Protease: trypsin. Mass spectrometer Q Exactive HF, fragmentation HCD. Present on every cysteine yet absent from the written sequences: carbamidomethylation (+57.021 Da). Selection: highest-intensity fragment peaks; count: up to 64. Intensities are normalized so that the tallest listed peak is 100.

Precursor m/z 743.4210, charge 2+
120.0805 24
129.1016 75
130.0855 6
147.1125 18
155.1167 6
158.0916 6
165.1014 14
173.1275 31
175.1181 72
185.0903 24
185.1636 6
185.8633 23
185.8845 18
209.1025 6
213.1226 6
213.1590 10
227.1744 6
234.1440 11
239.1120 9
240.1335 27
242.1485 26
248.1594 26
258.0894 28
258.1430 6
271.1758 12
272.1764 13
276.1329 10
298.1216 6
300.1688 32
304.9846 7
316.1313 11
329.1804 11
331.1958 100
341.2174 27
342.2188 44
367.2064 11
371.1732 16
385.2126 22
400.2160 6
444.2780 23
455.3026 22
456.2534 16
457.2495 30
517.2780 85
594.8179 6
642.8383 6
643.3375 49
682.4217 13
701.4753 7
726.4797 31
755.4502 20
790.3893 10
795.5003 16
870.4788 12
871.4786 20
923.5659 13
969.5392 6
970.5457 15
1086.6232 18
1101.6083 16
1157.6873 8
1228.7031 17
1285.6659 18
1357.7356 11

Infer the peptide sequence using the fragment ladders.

The precursor has m/z 743.4210 and charge 2+, which gives a neutral mass of 1484.827 Da.

Take water plus a proton (19.018) as the start and read the y series from the C-terminus:
y1 147.1125: +128.0947 = K
y2 248.1594: +101.0469 = T
y3 385.2126: +137.0532 = H
y4 456.2534: +71.0408 = A
y6 682.4217: +226.1683 = a mass that would fit L/I + L/I
y7 795.5003: +113.0786 = L/I
y8 923.5659: +128.0656 = Q
y9 1086.6232: +163.0573 = Y
y11 1228.7031: +142.0799 = a mass that would fit A + A
y12 1357.7356: +129.0325 = E
End of the y ladder to MH+: 128.10 = K

Series: b; read from: N-terminus; start: a proton (1.007):
b2 258.1430: +257.1357 = tentatively A + W, or E + K, or R + T, order unknown
b3 329.1804: +71.0374 = A
b4 400.2160: +71.0356 = A
b? 1101.6083: +701.3923 = an unassigned stretch
From the last b ion to the whole peptide (MH+, less water): 366.22 = an unassigned stretch

These steps get as far as KEAAYQL[gap 226.1683]AHTK, leaving the gaps open. Read L as L or I.

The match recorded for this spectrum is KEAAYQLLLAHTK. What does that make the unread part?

226.1683 = LL (calculated 226.168)
Its calculated mass is 1484.835 Da, and the precursor gives 1484.827.

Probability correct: 0.99
Ions assigned:
- y1-H2O, 129.1016
- b2-H2O, 240.1335
- y2, 248.1594
- y3, 385.2126
- y1, 147.1125
- y9, 1086.6232
- y11, 1228.7031
- y7, 795.5003
- y4, 456.2534
- b10, 1101.6083
- y8, 923.5659
- y6, 682.4217
- y3-H2O, 367.2064
- b3, 329.1804
- y12, 1357.7356
- b2, 258.1430
- y1-NH3, 130.0855
- b4, 400.2160
Probable second peptide in the scan: SIPSMVDGLKPGQR (2+), giving y1 175.1181, y4 457.2495, y7 755.4502, y8 870.4788, y9 969.5392